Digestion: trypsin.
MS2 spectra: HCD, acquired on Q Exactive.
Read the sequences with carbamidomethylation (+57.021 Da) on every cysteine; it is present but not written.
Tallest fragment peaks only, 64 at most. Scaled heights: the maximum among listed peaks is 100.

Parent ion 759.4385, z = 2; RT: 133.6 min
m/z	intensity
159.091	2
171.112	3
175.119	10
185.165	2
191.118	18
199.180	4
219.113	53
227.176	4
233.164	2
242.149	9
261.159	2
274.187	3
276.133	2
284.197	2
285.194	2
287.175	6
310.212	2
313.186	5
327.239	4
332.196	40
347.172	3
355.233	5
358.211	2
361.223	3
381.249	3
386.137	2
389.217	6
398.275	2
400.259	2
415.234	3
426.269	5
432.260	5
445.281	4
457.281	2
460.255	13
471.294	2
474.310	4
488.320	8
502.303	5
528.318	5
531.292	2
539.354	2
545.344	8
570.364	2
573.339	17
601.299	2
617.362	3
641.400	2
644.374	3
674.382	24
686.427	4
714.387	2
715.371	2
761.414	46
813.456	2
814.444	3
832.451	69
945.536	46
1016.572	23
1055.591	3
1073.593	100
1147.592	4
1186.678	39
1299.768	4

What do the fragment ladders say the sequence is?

Since the precursor at m/z 759.4385 has charge 2+, its neutral mass is 1516.862 Da.

We read the y series from the C-terminus, starting from water plus a proton (19.018):
y1 175.119: +156.101 = R
y2 274.187: +99.068 = V
y4 488.320: +214.133 = maybe L/I + T; order not shown
y5 617.362: +129.042 = E
y6 674.382: +57.020 = G
y7 761.414: +87.032 = S
y8 832.451: +71.037 = A
y9 945.536: +113.085 = L/I
y10 1016.572: +71.036 = A
y11 1073.593: +57.021 = G
y12 1186.678: +113.085 = L/I
y13 1299.768: +113.090 = L/I
The whole peptide (MH+) lies 218.10 above the last y ion, matching maybe A + F; order not shown

b ions, from the N-terminus, starting at a proton (1.007):
b2 219.113: +218.106 = maybe A + F; order not shown
b3 332.196: +113.083 = L/I
b4 445.281: +113.085 = L/I
b5 502.303: +57.022 = G
b6 573.339: +71.036 = A
b7 686.427: +113.088 = L/I

Reading, N- to C-terminus: [218.106]LLGALASGE[214.133]VR (unresolved stretches are given as masses). Read L as L or I.

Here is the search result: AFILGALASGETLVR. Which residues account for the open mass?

AF weighs 218.106, for the gap of 218.106.
TL weighs 214.132, for the gap of 214.133.
Whole peptide: calculated 1516.861 Da, measured 1516.862.

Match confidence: secure
Peaks accounted for:
| m/z | ion |
|---|---|
| 171.112 | LG internal |
| 175.119 | y1 |
| 191.118 | a2 |
| 199.180 | IL-CO internal |
| 219.113 | b2 |
| 227.176 | IL internal |
| 233.164 | FI-CO internal |
| 242.149 | LGA internal |
| 261.159 | FI internal |
| 274.187 | y2 |
| 284.197 | ILG internal |
| 313.186 | GALA internal |
| 332.196 | b3 |
| 355.233 | ILGA internal |
| 445.281 | b4 |
| 471.294 | y4-NH3 |
| 474.310 | a5 |
| 488.320 | y4 |
| 502.303 | b5 |
| 545.344 | a6 |
| 573.339 | b6 |
| 617.362 | y5 |
| 674.382 | y6 |
| 686.427 | b7 |
| 761.414 | y7 |
| 814.444 | y8-H2O |
| 832.451 | y8 |
| 945.536 | y9 |
| 1016.572 | y10 |
| 1055.591 | y11-H2O |
| 1073.593 | y11 |
| 1186.678 | y12 |
| 1299.768 | y13 |